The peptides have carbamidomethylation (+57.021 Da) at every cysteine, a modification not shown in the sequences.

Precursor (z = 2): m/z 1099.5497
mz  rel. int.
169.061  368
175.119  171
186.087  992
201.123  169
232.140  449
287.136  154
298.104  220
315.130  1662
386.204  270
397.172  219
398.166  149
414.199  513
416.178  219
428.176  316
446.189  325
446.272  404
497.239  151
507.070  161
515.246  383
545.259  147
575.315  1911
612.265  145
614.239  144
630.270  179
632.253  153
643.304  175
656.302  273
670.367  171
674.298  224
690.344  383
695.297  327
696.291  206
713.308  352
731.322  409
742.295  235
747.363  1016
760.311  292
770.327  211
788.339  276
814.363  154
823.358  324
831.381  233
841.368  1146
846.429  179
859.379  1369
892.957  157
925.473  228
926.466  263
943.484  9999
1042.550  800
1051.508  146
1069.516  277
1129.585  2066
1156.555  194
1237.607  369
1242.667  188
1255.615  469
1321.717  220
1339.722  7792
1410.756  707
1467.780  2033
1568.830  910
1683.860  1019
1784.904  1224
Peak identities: 943.48 = y9+, 1339.72 = y13+, 1129.59 = y11+, 1467.78 = y15+, 575.32 = y5+, 315.13 = b3+, 859.38 = b9+, 1784.90 = y18+, 841.37 = b9-H2O+, 1683.86 = y17+, 747.36 = y7+, 186.09 = b2+, 1568.83 = y16+, 1042.55 = y10+, 1410.76 = y14+, 414.20 = b4+, 1255.62 = b13+, 232.14 = y2+, 731.32 = b7+, 446.27 = y4+, 690.34 = y6+, 515.25 = b5+, 1237.61 = b13-H2O+, 169.06 = b2-NH3+, 713.31 = b7-H2O+, 1069.52 = b11+, 788.34 = b8+, 386.20 = a4+, 926.47 = y9-NH3+, 831.38 = a9+, 925.47 = y9-H2O+, 298.10 = b3-NH3+, 1321.72 = y13-H2O+, 397.17 = b4-NH3+, 770.33 = b8-H2O+, 1156.56 = b12+, 1242.67 = y12+, 630.27 = b6+, 846.43 = y8+, 175.12 = y1+, 670.37 = y13++, 201.12 = VT internal, 892.96 = y18++, 287.14 = a3+, 497.24 = b5-H2O+, 1051.51 = b11-H2O+, 612.27 = b6-H2O+
Call: GQEVTDTGAPISVPVGDETLGR (0.99)
Modifications: none; Explained intensity: 92%; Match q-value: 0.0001; Protein match: ATP synthase subunit beta (atpD, A0A3G8M5E6); Order taken from the database: G1-Q2, T19-L20

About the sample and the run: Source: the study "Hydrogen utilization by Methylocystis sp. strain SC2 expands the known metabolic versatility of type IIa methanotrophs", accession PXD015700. The sample was sourced from Methylocystis hydrogenophila. Protease for the digest: trypsin. Measured on Q Exactive.